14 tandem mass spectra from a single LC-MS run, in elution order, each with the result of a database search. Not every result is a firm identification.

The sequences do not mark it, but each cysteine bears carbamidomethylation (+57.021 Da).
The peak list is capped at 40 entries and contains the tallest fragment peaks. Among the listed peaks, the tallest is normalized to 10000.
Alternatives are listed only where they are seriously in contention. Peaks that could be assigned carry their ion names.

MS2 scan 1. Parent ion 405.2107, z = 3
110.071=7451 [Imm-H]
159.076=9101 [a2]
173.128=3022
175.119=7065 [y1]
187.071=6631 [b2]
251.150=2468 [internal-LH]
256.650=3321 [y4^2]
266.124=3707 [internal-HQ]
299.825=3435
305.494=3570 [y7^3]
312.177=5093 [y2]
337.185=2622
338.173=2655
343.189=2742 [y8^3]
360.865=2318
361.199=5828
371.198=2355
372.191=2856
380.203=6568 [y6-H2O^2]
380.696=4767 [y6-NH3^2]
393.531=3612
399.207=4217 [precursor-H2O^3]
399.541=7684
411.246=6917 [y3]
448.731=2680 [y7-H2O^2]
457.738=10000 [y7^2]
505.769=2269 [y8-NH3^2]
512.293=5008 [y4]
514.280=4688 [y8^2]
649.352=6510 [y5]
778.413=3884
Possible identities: {"DALHQHTVHR": "99%"}
Modified residues: none
Matched intensity: 72%
Bonds covered: 7 of 9

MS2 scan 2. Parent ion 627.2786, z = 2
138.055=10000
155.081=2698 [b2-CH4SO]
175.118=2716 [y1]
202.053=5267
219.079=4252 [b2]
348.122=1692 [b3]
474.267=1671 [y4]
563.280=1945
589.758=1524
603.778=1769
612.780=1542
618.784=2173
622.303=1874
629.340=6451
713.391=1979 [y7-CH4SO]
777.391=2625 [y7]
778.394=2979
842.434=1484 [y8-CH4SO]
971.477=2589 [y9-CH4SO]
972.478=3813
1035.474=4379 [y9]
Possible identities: {"AM[+15.9949]EEGVM[+15.9949]AVER": "99%"}
Modified residues: oxidation on M2 and oxidation on M7
Matched intensity: 40%
Bonds covered: 5 of 10

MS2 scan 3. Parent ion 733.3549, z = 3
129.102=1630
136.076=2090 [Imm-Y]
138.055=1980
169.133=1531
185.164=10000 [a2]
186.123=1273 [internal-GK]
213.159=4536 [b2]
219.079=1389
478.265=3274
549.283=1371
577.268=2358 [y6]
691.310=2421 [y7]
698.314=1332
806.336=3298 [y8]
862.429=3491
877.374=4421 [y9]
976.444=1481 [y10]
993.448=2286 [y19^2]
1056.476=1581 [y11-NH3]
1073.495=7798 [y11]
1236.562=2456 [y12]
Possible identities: {"IVSQGYGKEYPVADNGSNSGR": "90%"}
Modified residues: none
Matched intensity: 74%
Bonds covered: 8 of 20

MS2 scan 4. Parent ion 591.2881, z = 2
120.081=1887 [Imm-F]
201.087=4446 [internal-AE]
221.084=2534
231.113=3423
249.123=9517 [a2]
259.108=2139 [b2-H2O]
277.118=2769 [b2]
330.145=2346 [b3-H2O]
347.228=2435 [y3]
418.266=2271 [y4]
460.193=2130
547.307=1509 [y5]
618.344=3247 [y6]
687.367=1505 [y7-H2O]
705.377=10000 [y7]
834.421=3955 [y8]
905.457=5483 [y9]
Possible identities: {"EFAESAEATVK": "99%"}
Modified residues: none
Matched intensity: 87%
Bonds covered: 7 of 10

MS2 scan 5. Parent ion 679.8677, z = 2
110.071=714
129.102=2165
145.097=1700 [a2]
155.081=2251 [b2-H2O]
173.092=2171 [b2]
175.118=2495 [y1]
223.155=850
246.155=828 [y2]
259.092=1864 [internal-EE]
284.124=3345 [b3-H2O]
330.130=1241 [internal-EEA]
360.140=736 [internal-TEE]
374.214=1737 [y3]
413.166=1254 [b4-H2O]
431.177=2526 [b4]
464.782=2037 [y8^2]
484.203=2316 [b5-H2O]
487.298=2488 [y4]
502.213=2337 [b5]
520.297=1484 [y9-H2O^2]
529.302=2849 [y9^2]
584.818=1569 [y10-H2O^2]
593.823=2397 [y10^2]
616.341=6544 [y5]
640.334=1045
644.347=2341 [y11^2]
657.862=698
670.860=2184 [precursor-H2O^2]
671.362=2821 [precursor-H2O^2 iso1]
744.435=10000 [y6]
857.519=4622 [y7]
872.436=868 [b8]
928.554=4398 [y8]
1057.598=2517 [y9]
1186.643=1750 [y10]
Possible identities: {"ATEEAIKELQAR": "99%"}
Modified residues: none
Matched intensity: 93%
Bonds covered: 11 of 11

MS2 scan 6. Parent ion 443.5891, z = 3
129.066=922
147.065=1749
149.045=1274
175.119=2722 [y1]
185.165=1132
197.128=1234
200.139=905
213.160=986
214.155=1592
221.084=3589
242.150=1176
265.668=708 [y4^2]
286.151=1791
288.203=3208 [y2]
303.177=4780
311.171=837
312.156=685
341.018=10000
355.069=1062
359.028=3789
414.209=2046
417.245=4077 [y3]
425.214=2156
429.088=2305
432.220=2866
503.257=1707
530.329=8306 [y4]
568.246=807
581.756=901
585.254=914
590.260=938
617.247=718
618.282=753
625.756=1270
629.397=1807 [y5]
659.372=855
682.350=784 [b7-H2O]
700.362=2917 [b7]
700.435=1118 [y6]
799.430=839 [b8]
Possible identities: {"NGKEVTAVIELR": "99%"}
Modified residues: none
Matched intensity: 32%
Bonds covered: 6 of 11

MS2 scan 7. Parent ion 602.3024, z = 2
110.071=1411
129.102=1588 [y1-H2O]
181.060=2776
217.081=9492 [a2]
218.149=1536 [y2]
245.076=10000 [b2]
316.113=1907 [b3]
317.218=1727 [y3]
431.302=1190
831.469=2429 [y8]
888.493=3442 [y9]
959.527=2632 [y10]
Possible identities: {"DEAGGSAWLVAK": "90%"}
Modified residues: none
Matched intensity: 87%
Bonds covered: 5 of 11

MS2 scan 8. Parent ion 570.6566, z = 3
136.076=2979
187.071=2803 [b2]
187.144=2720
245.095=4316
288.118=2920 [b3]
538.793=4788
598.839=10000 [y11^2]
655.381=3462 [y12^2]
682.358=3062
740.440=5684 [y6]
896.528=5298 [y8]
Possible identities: {"ADTLIATQGVHTTLLR": "90%"}
Modified residues: none
Matched intensity: 63%
Bonds covered: 6 of 15

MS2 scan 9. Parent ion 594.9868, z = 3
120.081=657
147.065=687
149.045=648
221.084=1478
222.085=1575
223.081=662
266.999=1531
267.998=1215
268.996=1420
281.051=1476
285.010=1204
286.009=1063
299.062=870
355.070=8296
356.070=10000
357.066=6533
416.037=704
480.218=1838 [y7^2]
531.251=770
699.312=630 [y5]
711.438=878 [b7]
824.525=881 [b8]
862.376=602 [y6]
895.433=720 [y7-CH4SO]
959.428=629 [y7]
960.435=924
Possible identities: {"KIGLELGLPYDM[+15.9949]VYR": "45%", "KLGLELGLPYDM[+15.9949]VYR": "45%"}

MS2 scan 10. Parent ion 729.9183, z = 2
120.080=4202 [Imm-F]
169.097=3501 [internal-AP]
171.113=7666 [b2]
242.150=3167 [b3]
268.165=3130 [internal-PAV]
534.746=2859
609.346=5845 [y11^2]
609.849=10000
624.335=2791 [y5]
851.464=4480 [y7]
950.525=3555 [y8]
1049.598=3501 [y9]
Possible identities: {"VAAPAVVNIFTTQK": "90%"}
Modified residues: none
Matched intensity: 76%
Bonds covered: 6 of 13

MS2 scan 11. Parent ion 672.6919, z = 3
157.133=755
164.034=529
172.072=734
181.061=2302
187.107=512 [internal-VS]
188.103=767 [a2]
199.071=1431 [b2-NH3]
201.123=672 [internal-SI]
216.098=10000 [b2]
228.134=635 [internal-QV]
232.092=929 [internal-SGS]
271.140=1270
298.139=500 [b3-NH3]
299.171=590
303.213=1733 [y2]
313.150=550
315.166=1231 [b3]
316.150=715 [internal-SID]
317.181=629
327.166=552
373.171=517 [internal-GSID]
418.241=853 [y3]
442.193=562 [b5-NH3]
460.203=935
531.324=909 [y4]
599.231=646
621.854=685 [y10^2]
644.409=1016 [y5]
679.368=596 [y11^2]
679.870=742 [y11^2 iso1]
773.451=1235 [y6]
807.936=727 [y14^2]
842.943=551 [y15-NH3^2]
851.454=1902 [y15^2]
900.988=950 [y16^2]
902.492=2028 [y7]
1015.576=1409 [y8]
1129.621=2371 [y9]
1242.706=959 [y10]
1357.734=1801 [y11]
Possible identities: {"SQVSGSIDLNLEELIDRK": "99%"}
Modified residues: none
Matched intensity: 80%
Bonds covered: 13 of 17

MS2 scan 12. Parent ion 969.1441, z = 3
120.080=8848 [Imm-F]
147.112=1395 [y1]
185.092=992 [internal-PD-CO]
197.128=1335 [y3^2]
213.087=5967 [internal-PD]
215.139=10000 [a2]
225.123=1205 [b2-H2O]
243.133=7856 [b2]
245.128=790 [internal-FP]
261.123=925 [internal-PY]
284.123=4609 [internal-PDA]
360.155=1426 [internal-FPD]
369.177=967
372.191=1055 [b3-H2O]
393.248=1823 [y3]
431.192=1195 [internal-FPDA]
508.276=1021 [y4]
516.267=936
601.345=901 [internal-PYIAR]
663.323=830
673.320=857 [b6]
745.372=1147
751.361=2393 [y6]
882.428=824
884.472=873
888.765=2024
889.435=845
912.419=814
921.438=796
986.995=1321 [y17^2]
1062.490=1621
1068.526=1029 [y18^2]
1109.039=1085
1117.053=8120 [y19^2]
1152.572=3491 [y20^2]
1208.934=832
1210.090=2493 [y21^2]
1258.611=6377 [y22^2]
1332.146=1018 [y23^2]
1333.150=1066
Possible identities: {"ELFPDAPYIARPGQINAWDNEDFVK": "90%"}
Modified residues: none
Matched intensity: 84%
Bonds covered: 11 of 24

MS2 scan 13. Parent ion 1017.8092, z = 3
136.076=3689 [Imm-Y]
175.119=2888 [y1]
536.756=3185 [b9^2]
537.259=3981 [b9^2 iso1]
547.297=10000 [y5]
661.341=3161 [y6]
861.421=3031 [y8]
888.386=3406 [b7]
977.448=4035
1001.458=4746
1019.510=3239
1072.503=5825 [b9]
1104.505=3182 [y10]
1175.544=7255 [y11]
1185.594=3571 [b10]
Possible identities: {"HFVDPEYLALENVDYAAQDAENPGFAR": "90%"}
Modified residues: none
Matched intensity: 82%
Bonds covered: 9 of 26

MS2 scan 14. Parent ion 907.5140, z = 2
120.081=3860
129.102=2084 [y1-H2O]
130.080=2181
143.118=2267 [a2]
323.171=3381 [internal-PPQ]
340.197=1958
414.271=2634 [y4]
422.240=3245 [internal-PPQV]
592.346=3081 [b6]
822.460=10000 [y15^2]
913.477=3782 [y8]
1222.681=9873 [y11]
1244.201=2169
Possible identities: {"LGPPQVPVLPEWSPVAK": "90%"}
Modified residues: none
Matched intensity: 80%
Bonds covered: 4 of 16

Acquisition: Metaproteomic analysis of biological traces recovered from historical garments to identify proteins from humans, microbes and other organisms. Thirteen textile samples were analysed. Sample conditions: material: biological traces on historical clothing; extract: SDS-PAGE single band, trypsin digest. Enzyme: trypsin. Instrument: Orbitrap Astral.